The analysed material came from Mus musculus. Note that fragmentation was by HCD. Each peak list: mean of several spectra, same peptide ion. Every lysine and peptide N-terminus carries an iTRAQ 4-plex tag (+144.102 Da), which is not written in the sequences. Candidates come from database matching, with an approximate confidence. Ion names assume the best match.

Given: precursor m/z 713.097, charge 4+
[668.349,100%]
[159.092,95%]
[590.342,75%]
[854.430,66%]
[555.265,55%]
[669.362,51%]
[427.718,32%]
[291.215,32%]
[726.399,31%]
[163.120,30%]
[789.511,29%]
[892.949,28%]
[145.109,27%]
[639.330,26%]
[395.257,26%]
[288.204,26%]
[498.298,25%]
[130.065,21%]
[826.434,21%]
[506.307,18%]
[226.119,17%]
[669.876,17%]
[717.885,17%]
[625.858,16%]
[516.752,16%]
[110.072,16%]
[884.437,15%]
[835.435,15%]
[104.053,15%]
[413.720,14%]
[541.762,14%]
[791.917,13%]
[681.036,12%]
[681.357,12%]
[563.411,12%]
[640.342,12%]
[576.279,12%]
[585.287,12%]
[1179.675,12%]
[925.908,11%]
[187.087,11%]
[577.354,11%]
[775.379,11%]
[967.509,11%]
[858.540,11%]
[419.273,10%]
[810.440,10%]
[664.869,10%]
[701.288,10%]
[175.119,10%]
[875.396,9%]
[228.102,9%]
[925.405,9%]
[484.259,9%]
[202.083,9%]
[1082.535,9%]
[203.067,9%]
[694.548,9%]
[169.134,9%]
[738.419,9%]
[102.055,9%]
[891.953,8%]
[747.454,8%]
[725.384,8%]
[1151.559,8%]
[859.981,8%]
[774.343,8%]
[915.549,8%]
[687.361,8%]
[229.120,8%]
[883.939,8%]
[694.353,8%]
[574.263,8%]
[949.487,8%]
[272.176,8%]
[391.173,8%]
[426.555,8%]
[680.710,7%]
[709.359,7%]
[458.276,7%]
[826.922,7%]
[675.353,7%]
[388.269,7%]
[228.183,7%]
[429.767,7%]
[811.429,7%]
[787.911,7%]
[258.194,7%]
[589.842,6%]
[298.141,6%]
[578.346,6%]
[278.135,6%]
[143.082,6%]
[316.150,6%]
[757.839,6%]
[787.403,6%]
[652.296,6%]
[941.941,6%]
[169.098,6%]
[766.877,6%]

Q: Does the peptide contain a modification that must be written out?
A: Yes: phosphorylation on S17.

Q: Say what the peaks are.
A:
mz,ion
291.215,y1 +K
563.411,y2 +K
789.511,y4 +PE
395.257,y4 2+
639.330,y8 2+
426.555,y8 3+
775.379,y11 2+ +NSA
941.941,y14 2+ +DSM
555.265,b4
278.135,b4 2+
668.349,b5 +L
854.430,b6 +W
427.718,b6 2+
967.509,b7 +I
484.259,b7 2+
1082.535,b8 +D
585.287,b9 2+ +S
858.540,y5-H3PO4
429.767,y5-H3PO4 2+
498.298,y6-H3PO4 2+
1179.675,y8-H3PO4
590.342,y8-H3PO4 2+
625.858,y9-H3PO4 2+
709.359,y10-H2O 2+
726.399,y11-H3PO4 2+
766.877,y11-NH3 2+
791.917,y12-H3PO4 2+
835.435,y13-H3PO4 2+
892.949,y14-H3PO4 2+
949.487,b7-H2O
1151.559,b9-H2O
576.279,b9-H2O 2+
826.434,a6
169.098,int AP
202.083,int NS
203.067,int DS
229.120,int DL
298.141,int IDS-H2O
316.150,int IDS
102.055,E immonium
104.053,M immonium
110.072,H immonium
159.092,W immonium
145.109,intact tag
669.362,b5 isotope

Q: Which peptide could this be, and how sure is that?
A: HGTDLWIDSMNSAPSHS[Phospho]PEKK (confidence 99%)